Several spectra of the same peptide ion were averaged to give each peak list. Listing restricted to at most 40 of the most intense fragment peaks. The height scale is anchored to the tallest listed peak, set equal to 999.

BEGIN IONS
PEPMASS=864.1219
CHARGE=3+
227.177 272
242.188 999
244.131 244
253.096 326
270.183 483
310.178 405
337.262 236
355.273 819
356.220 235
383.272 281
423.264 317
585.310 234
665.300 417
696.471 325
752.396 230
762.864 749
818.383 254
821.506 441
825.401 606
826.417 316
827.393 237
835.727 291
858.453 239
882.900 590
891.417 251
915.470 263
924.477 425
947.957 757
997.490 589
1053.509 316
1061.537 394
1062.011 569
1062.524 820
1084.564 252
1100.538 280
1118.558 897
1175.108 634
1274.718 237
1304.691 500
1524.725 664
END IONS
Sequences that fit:
- LKILEVLQEPDNHHVSAEDLYK [firm, 99%]
Calculated mass: 2589.3439 Da
Intensity explained: 76%
What each peak is:
* 242.188 = b2
* 1118.558 = y19 2+
* 1062.524 = y18 2+ M+1
* 355.273 = b3
* 947.957 = y16 2+
* 762.864 = y13 2+
* 1524.725 = y13
* 1175.108 = y20 2+
* 825.401 = y7
* 882.900 = y15-NH3 2+
* 997.490 = y17 2+
* 1062.011 = y18 2+
* 924.477 = y8
* 310.178 = y2
* 1061.537 = y9
* 696.471 = b6
* 423.264 = y3
* 826.417 = y7 M+1
* 1053.509 = y18-NH3 2+
* 227.177 = internal-IL
* 818.383 = y14-H2O 2+
* 1084.564 = b19 2+
* 891.417 = y15 2+
* 858.453 = parent-NH3 3+
* 827.393 = y14 2+
* 337.262 = b3-H2O
* 356.220 = internal-ILE

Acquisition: Species sampled: Escherichia coli. Fragment ions were generated by HCD.